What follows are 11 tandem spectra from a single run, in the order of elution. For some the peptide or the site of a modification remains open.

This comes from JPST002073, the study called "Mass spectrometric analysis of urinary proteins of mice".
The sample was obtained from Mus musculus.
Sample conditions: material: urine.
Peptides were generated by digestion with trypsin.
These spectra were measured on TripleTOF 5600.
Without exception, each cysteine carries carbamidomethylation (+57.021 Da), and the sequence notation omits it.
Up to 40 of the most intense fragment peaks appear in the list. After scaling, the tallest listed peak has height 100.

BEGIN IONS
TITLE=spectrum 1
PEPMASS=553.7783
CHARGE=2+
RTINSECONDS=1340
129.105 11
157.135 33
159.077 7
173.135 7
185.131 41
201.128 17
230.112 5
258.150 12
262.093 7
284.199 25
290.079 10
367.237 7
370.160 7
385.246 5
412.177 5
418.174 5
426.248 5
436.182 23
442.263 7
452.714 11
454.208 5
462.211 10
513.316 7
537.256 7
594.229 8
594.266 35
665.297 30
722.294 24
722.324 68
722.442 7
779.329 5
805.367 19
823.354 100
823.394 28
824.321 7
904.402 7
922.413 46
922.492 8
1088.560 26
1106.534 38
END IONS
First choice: ALVTGAGTCEK (99%)
Peak identities: 823.354 [y8], 722.324 [y7], 922.413 [y9], 185.131 [b2], 594.266 [y5], 157.135 [a2], 665.297 [y6], 284.199 [b3], 436.182 [y3], 258.150 [y2-H2O], 452.714 [y9-H2O++], 290.079 [CE internal], 904.402 [y9-H2O], 442.263 [b5], 159.077 [TG internal], 367.237 [b4-H2O], 412.177 [y8++], 385.246 [b4], 418.174 [y3-H2O]

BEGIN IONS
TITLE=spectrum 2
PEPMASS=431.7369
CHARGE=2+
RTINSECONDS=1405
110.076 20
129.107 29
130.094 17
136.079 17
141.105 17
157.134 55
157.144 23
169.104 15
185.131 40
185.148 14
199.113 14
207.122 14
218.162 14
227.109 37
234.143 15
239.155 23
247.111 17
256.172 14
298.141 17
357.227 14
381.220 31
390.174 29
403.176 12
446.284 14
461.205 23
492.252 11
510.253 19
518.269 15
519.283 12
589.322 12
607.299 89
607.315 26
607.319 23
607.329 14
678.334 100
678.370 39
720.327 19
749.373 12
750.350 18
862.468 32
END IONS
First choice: ALAPEYAK (65%)
Peak identities: 678.334 [y6], 157.134 [a2], 185.131 [b2], 381.220 [y3], 607.315 [y5], 461.205 [APEY internal], 510.253 [y4], 136.079 [Imm-Y], 298.141 [APE internal], 256.172 [b3], 492.252 [y4-H2O]

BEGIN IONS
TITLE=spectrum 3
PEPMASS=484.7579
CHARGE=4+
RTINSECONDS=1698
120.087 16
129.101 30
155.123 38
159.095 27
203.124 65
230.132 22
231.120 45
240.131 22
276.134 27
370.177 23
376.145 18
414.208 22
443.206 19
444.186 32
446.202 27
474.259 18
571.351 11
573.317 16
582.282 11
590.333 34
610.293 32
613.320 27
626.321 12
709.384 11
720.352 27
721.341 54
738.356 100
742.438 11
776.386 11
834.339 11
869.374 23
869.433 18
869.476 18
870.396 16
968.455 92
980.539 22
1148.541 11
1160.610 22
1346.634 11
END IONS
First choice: KNYLAWYQQKPGQSPK (40%)
Peak identities: 590.333 [b5], 129.101 [y1-H2O], 159.095 [Imm-W], 613.320 [y6], 1160.610 [y10], 230.132 [y4++], 869.476 [y8], 474.259 [b11+++]

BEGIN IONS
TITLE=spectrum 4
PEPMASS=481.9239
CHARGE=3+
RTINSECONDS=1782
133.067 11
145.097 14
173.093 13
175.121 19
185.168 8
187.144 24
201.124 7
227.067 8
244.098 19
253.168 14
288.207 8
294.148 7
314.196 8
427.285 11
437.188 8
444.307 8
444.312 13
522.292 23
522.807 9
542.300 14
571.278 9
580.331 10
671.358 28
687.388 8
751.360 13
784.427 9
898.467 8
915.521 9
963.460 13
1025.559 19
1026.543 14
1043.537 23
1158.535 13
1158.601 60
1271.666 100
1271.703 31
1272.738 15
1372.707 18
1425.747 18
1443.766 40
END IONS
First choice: ATIDQNLEDLRR (95%)
Peak identities: 1271.666 [y10], 1158.601 [y9], 1443.766 [p], 671.358 [y5-NH3], 522.292 [y8++], 175.121 [y1], 1025.559 [y8-H2O], 1372.707 [y11], 1026.543 [y8-NH3], 145.097 [a2], 542.300 [y4-NH3], 173.093 [b2], 427.285 [y3-NH3], 571.278 [y9-NH3++], 784.427 [y6-NH3], 915.521 [y7], 444.307 [y3], 898.467 [y7-NH3], 314.196 [y2-NH3]

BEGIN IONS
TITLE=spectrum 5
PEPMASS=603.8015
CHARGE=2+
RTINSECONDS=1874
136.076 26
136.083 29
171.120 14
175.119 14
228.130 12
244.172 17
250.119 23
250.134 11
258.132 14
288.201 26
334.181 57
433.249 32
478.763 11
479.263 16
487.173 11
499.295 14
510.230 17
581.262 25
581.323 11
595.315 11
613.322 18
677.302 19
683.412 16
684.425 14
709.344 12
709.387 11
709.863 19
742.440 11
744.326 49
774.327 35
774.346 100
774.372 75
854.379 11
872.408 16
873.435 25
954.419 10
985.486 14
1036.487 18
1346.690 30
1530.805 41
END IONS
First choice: GLYVPNCDLR (99%)
Peak identities: 774.346 [y6], 334.181 [b3], 433.249 [b4], 136.076 [Imm-Y], 288.201 [y2], 873.435 [y7], 677.302 [y5], 1036.487 [y8], 510.230 [y8-NH3++], 175.119 [y1]

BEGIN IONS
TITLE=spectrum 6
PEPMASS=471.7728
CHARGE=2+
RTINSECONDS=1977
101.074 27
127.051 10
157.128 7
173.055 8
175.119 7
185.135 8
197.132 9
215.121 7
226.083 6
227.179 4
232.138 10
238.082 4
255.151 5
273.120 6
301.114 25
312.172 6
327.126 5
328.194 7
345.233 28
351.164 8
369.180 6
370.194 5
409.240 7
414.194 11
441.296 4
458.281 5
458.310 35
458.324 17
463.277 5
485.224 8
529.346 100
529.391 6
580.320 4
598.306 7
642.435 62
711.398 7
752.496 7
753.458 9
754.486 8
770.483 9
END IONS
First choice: GDQLALLGR (99%)
Peak identities: 529.346 [y5], 642.435 [y6], 458.310 [y4], 301.114 [b3], 414.194 [b4], 232.138 [y2], 753.458 [y7-NH3], 770.483 [y7], 173.055 [b2], 328.194 [y3-NH3], 711.398 [b7], 175.119 [y1], 273.120 [a3], 580.320 [b6-H2O]

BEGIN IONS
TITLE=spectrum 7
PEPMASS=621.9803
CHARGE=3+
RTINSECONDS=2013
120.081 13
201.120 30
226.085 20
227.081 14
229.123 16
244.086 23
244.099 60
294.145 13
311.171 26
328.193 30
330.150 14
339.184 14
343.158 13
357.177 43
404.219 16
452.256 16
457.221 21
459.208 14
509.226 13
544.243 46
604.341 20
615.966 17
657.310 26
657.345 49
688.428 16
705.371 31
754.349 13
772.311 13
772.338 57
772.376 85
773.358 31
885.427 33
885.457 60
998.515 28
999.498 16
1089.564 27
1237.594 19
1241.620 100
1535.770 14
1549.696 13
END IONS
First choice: DIVMTQSPSSLTVTAGEK (80%)
Peak identities: 328.193 [b3], 604.341 [y6], 229.123 [b2], 404.219 [y4]

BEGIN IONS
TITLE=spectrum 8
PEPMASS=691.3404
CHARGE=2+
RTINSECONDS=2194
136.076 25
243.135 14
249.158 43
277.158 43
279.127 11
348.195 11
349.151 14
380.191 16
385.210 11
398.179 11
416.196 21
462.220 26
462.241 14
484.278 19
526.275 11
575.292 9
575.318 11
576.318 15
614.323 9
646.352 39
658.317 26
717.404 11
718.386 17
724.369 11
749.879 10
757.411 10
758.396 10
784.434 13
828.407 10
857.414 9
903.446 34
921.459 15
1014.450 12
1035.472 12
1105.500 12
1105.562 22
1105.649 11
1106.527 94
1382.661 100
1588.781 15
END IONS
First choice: YIANYVLEHPY (75%)
Peak identities: 249.158 [a2], 277.158 [b2], 658.317 [y5], 136.076 [Imm-Y], 1105.562 [y9], 416.196 [y3], 349.151 [ANY internal], 462.241 [b4], 724.369 [b6], 348.195 [b3]

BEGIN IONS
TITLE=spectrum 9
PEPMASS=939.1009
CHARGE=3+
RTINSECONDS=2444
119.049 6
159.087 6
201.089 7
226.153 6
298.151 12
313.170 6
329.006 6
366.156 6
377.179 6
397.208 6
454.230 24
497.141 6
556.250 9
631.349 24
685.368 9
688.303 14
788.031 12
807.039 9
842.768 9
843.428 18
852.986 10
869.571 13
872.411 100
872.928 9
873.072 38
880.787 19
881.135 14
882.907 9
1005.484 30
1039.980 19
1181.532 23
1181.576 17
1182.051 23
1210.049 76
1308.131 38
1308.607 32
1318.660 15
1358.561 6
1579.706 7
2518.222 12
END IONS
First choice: AEPVGPWSQVEGMEDWEKESQLQR (90%)
Peak identities: 872.411 [y22+++], 1210.049 [y20++], 1308.131 [y22++], 454.230 [b5], 631.349 [y5], 1181.532 [y19++], 1039.980 [y17++], 1318.660 [y10], 882.907 [y14++], 201.089 [b2], 397.208 [b4]

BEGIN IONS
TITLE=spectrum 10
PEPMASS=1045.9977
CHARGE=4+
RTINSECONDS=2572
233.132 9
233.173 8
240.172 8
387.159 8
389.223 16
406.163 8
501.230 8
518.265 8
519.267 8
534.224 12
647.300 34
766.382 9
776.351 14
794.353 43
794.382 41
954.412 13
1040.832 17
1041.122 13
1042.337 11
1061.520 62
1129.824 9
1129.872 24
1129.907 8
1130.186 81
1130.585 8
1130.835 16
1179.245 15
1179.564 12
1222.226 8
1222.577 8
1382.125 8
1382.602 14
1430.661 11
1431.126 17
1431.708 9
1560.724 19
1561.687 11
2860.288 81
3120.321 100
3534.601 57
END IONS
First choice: LFQEEFPGIPYPPDAAVECHRGECQSEGVLFFQGNR (60%)
Peak identities: 2860.288 [y25], 1061.520 [b9], 3534.601 [y31], 794.382 [b6], 647.300 [b5], 1129.872 [y30+++], 1560.724 [y27++], 1040.832 [y27+++], 389.223 [b3], 776.351 [b6-H2O], 534.224 [FQEE internal], 1430.661 [y25++], 766.382 [a6], 406.163 [EEF internal], 501.230 [b4-NH3], 518.265 [b4], 1382.125 [y24++]

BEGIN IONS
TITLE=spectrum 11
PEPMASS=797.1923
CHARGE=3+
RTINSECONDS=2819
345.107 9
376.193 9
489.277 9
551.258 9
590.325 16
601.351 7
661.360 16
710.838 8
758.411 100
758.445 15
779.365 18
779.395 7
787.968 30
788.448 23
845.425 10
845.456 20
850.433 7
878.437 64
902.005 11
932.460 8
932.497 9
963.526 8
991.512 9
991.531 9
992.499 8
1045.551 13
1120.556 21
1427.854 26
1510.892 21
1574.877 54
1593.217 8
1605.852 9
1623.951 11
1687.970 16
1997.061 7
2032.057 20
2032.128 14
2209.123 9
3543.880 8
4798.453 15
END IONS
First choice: no confident match